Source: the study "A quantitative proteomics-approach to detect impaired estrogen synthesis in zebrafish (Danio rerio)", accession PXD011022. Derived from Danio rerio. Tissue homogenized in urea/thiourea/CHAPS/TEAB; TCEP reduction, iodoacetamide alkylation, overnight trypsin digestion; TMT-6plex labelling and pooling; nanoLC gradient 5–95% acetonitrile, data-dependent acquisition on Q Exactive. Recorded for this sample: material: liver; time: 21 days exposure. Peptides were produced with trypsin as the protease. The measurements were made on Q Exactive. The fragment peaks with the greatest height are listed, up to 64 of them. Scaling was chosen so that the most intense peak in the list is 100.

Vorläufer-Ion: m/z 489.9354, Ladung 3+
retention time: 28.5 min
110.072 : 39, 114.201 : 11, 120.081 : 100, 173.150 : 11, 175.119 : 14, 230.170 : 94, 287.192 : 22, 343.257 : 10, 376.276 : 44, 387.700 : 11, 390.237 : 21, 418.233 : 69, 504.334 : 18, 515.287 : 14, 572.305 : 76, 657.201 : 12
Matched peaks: y1 = 376.276, y2 = 504.334, b1 = 287.192, b2 = 418.233, b3 = 515.287, b4 = 572.305, a2 = 390.237, immonium F = 120.081, whole tag = 230.170
First choice: [+229.1629]-GMPGFSSAQK[+229.1629] (prob. 99%)
Chemical formula: C59[13C]8H108N14[15N]2O18S; Monoisotopic mass: 1466.7957 Da; Bonds covered: 6 of 9; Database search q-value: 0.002; Protein's organism: Danio rerio; Residues whose order the peaks leave open: F5-A8